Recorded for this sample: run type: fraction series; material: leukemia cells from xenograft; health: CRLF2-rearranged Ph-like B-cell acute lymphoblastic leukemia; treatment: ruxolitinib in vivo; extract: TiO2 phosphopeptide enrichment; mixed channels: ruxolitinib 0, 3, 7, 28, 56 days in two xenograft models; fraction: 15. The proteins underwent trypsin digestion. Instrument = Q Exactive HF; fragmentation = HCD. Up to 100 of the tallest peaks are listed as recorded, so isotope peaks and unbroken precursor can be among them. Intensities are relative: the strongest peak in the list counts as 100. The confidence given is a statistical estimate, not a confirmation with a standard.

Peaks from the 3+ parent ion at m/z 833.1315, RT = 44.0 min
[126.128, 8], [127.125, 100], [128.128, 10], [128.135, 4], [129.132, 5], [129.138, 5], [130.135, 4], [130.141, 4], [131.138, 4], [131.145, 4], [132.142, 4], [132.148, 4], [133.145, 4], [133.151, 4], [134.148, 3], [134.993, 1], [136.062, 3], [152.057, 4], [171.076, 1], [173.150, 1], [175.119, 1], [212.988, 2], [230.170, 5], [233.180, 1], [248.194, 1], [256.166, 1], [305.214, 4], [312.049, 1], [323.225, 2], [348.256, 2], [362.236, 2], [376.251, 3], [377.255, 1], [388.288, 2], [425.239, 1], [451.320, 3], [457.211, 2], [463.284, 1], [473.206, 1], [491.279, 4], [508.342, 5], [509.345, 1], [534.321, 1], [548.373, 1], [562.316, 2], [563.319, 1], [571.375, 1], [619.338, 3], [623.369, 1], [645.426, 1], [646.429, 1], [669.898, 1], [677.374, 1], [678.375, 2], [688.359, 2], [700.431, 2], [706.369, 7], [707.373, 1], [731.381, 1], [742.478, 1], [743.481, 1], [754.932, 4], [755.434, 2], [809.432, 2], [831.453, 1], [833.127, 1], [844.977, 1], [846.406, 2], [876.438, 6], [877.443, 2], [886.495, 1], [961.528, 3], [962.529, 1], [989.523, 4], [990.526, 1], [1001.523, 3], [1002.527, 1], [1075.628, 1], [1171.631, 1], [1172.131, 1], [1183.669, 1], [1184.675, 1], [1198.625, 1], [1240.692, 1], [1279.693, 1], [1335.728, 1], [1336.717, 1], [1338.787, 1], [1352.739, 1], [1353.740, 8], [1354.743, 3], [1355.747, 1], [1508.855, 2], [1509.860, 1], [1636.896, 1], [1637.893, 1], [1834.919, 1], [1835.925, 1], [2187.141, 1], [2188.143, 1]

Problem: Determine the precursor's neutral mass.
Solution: Take the m/z, subtract 1.00728, multiply what remains by 3, and you get 2496.373 Da.

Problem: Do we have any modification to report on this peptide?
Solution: Yes. Present: a TMTpro tag on the N-terminus, oxidation on P6, oxidation on P9, a TMTpro tag on K12 and a TMTpro tag on K17.

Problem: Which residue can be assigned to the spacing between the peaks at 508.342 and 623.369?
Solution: Between the peaks lies a gap of 115.027, matching aspartate (D), for which the residue mass is 115.027.

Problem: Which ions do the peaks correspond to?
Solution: 126.128 (tag reporter) | 127.125 (tag reporter) | 128.128 (tag reporter) | 128.135 (tag reporter) | 129.132 (tag reporter) | 129.138 (tag reporter) | 130.135 (tag reporter) | 130.141 (tag reporter) | 131.138 (tag reporter) | 131.145 (tag reporter) | 132.142 (tag reporter) | 132.148 (tag reporter) | 133.145 (tag reporter) | 133.151 (tag reporter) | 134.148 (tag reporter) | 305.214 (intact tag) | 362.236 (b1) | 451.320 (y1) | 463.284 (a2) | 491.279 (b2) | 508.342 (y2) | 509.345 (y2 isotope) | 534.321 (a3) | 562.316 (b3) | 563.319 (b3 isotope) | 619.338 (b4) | 623.369 (y3) | 669.898 (y7^2+) | 678.375 (a5) | 688.359 (b5-H2O) | 700.431 (int P(+15.99)GPK(+304.21)) | 706.369 (b5) | 707.373 (b5 isotope) | 754.932 (y9^2+) | 755.434 (y9^2+ isotope) | 809.432 (y5) | 831.453 (int PK(+304.21)GED) | 833.127 (p^3+) | 844.977 (b12^2+) | 876.438 (b7) | 877.443 (b7 isotope) | 886.495 (int P(+15.99)GPK(+304.21)GE) | 961.528 (a8) | 962.529 (a8 isotope) | 989.523 (b8) | 990.526 (b8 isotope) | 1338.787 (y7) | 1508.855 (y9) | 1509.860 (y9 isotope)

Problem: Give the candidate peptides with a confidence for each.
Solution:
1. (+304.21)-GEAGSP(+15.99)GIP(+15.99)GPK(+304.21)GEDGK(+304.21), probability 0.90